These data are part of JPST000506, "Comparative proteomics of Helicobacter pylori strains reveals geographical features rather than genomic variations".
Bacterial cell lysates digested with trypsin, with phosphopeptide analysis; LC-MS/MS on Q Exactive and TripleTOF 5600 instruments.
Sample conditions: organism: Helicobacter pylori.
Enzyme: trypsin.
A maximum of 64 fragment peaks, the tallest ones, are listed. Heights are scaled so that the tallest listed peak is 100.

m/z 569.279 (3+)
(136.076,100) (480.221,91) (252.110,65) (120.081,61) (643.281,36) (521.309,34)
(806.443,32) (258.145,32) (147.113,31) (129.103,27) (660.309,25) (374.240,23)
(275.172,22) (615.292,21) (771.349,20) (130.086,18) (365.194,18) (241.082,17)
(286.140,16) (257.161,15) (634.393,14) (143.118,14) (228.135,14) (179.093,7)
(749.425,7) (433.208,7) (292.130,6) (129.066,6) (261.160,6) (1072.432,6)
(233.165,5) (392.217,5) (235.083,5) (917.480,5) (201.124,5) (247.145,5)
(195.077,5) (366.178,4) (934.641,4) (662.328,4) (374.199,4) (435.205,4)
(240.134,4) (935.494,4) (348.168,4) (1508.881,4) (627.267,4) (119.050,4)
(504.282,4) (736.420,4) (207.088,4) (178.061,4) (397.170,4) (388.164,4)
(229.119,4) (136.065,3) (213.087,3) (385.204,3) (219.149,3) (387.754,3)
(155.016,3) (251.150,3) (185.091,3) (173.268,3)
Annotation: 147.113 -> y1 +K; 275.172 -> y2 +Q; 374.240 -> y3 +V; 521.309 -> y4 +F; 261.160 -> y4++; 634.393 -> y5 +L; 749.425 -> y6 +D; 806.443 -> y7 +G; 935.494 -> y8 +E; 252.110 -> b2 +(cam)-GH; 365.194 -> b3 +L; 480.221 -> b4 +D; 643.281 -> b5 +Y; 771.349 -> b6 +Q; 1072.432 -> b9 +EGD; 129.103 -> y1-H2O; 130.086 -> y1-NH3; 257.161 -> y2-H2O; 258.145 -> y2-NH3; 504.282 -> y4-NH3; 917.480 -> y8-H2O; 615.292 -> a5; 201.124 -> int. LD-CO; 219.149 -> int. FV-CO; 228.135 -> int. VQ; 229.119 -> int. LD; 247.145 -> int. FV; 251.150 -> int. HL; 286.140 -> int. GDL; 292.130 -> int. YQ; 366.178 -> int. HLD; 433.208 -> int. GDLF; 120.081 -> imm. F; 136.076 -> imm. Y
Peptide candidates:
#1 (cam)-GHLDYQEGDLFVQK | 0.70
#2 GH(cam)LDYQEGDLFVQK | 0.05
#3 none of these | 0.25
Too few site-determining ions to place the modification firmly.
Observed mass: 1704.815 Da